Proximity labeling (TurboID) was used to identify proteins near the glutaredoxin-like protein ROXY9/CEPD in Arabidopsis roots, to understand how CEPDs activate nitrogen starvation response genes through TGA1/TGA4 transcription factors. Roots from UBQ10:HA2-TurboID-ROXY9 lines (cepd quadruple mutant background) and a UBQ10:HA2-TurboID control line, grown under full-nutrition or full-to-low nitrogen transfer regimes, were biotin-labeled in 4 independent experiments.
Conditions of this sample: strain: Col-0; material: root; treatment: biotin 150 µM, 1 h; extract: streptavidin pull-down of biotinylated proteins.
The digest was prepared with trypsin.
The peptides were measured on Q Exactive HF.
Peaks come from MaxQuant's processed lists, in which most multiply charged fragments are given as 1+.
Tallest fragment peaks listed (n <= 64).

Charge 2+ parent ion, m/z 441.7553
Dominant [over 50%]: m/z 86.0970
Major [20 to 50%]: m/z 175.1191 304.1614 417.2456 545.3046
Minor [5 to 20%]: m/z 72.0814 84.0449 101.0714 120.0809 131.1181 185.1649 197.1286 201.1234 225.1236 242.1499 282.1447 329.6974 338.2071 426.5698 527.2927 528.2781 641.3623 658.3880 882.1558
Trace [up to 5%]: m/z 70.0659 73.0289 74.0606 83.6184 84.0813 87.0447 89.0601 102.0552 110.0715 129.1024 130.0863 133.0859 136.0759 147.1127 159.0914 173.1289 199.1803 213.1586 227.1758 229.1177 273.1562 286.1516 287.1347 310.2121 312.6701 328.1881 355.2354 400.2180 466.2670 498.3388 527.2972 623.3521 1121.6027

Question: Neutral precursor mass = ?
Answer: By the relation M = (m/z − 1.00728) × 2, M is 881.496 Da.

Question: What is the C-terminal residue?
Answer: Arginine (R)

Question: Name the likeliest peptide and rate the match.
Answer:
  [-17.0265]-QLLQLER (confident, 99%)

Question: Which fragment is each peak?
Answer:
- 175.1191: y(1)
- 304.1614: y(2)
- 417.2456: y(3)
- 545.3046: y(4)
- 273.1562: y(4)^2
- 658.3880: y(5)
- 329.6974: y(5)^2
- 225.1236: b(2)
- 338.2071: b(3)
- 466.2670: b(4)
- 286.1516: y(2)-H2O
- 287.1347: y(2)-NH3
- 400.2180: y(3)-NH3
- 527.2927: y(4)-H2O
- 528.2781: y(4)-NH3
- 641.3623: y(5)-NH3
- 84.0449: a(1)
- 197.1286: a(2)
- 310.2121: a(3)
- 199.1803: int LL-CO
- 227.1758: int LL
- 242.1499: int LQ
- 355.2354: int LLQ
- 86.0970: imm L/I
- 101.0714: imm Q
- 102.0552: imm E

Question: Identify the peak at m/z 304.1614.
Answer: The peak at m/z 304.1614 comes from y(2), that is, the last 2 residues (ER), charge 1+.

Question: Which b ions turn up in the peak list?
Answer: b2, b3 and b4.

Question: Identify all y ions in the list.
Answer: y1, y2, y3, y4 and y5.

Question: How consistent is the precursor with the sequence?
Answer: We calculate m/z 441.7558, so the error is -1.2 ppm.